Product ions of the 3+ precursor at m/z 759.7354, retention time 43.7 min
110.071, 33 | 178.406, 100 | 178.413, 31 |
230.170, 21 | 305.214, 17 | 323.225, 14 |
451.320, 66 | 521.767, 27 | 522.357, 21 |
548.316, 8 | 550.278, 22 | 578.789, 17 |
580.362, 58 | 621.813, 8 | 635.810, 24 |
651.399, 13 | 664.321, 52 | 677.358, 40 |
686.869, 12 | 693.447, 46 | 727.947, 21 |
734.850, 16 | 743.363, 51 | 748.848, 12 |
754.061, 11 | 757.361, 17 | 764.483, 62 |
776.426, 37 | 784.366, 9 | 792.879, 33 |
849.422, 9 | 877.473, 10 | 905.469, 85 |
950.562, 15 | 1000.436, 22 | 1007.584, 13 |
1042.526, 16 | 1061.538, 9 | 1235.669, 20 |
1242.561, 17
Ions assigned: 110.071 (H immonium), 305.214 (whole tag), 451.320 (y1), 521.767 (b6^2), 548.316 (b2), 550.278 (b7^2), 578.789 (b8^2), 580.362 (y2), 635.810 (b9^2), 664.321 (b10^2), 677.358 (b3), 686.869 (y10^2), 693.447 (y3), 748.848 (b11-17^2), 754.061 (parent-17^3), 757.361 (b11^2), 764.483 (y4), 776.426 (b4), 784.366 (b12-17^2), 792.879 (b12^2), 849.422 (b13^2), 877.473 (a5), 905.469 (b5), 950.562 (y5), 1007.584 (y6), 1042.526 (b6), 1235.669 (y9)
Top candidate: [TMTpro]-GWEVEHGGNGWAIEK[TMTpro]
Assignment confidence: confident
PTMs: a TMTpro tag on the N-terminus and a TMTpro tag on K15; Molecular formula: C91[13C]14H155N23[15N]4O29; Precursor error: +0.4 ppm; Explained intensity: 69%; Source protein: F-box only protein 17 (FBXO17, Q96EF6); Neutral mass: 2276.184 Da; Order not fixed by the main ion series: G1-W2

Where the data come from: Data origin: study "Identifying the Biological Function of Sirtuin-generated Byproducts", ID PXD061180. This one is from Homo sapiens. Digest: trypsin. The measurements used Orbitrap Fusion Lumos as the mass spectrometer and HCD for fragmentation.